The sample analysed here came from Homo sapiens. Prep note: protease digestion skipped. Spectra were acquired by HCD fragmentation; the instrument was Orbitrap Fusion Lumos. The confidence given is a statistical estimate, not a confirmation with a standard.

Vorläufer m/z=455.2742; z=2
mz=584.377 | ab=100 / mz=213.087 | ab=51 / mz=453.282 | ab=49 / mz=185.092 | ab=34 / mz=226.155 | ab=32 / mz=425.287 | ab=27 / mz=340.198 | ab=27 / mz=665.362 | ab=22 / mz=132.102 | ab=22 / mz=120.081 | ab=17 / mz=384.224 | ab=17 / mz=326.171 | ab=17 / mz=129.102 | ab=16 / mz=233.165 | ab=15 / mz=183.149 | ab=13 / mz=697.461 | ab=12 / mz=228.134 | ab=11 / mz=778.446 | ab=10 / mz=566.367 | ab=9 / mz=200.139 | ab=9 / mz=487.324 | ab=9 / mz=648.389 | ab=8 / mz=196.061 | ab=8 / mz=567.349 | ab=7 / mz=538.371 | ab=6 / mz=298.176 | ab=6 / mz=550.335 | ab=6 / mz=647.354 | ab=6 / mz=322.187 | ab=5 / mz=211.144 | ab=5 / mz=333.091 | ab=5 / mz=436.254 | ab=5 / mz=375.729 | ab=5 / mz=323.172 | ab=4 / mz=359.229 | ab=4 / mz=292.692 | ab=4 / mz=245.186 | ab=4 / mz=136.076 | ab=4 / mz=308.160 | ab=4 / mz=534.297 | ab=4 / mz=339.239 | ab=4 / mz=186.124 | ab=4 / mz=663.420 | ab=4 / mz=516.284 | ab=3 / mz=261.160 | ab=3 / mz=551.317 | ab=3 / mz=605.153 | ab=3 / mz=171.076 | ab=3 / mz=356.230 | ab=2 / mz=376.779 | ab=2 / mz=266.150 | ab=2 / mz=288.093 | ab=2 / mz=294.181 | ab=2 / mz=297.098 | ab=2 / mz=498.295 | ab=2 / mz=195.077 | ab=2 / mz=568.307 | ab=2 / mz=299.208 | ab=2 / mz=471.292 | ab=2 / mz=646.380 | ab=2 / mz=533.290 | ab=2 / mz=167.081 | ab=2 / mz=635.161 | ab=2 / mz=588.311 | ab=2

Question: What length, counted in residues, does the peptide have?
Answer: Residues: 8.

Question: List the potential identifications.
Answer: DPIPKNIL
ID confidence: firm, 99%

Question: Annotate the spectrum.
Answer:
584.377 → y5
213.087 → b2
453.282 → int IPKN
185.092 → a2
226.155 → int PK
340.198 → int PKN
665.362 → b6
132.102 → y1
326.171 → b3
183.149 → int PI-CO
697.461 → y6
228.134 → int NI
778.446 → b7
200.139 → int NI-CO
487.324 → y4
567.349 → y5-NH3
298.176 → a3
550.335 → int PIPKN
647.354 → b6-H2O
211.144 → int PI
359.229 → y3
292.692 → y5(2+)
245.186 → y2
308.160 → b3-H2O
534.297 → b5-NH3
339.239 → int IPK
663.420 → int PIPKNI
551.317 → b5
356.230 → int KNI
195.077 → b2-H2O

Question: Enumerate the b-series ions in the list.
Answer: b2, b3, b5, b6 and b7.

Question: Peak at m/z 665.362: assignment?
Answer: The ion b6 gives the peak at m/z 665.362; it corresponds to the first 6 residues (DPIPKN), charge 1+.